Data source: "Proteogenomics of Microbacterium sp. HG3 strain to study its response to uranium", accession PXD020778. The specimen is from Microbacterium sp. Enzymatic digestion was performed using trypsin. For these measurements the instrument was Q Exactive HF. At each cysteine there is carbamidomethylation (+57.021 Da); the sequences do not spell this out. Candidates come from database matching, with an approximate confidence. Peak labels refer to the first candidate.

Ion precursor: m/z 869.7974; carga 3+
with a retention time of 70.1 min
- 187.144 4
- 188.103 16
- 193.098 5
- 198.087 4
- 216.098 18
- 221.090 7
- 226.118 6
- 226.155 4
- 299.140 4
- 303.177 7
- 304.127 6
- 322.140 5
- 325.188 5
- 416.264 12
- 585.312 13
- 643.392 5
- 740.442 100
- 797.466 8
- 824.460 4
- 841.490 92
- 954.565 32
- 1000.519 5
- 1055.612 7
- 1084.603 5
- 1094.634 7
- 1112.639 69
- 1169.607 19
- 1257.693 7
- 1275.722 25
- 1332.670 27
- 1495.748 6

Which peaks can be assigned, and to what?
a2 = 188.103; int. GY-CO = 193.098; b2-H2O = 198.087; b2 = 216.098; int. GY = 221.090; int. PQ = 226.118; y2 = 303.177; int. YGT-H2O = 304.127; int. YGT = 322.140; int. PQV = 325.188; y3 = 416.264; b5 = 585.312; y5 = 643.392; y6 = 740.442; y7-NH3 = 824.460; y7 = 841.490; y8 = 954.565; y9 = 1055.612; y10-H2O = 1094.634; y10 = 1112.639; b11 = 1169.607; y11-H2O = 1257.693; y11 = 1275.722; b12 = 1332.670; b13 = 1495.748

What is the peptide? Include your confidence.
NTVNRPM[Oxidation]IGLGYYGTITPQVIQR [almost certain]

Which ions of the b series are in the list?
b2, b5, b11, b12 and b13.

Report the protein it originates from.
Glycine dehydrogenase (decarboxylating) (gcvP, A0AAJ5SK22, Microbacterium maritypicum), residues 102 to 124.

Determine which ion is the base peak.
Identity of m/z 740.442: y6 - the last 6 residues (PQVIQR), charge 1+.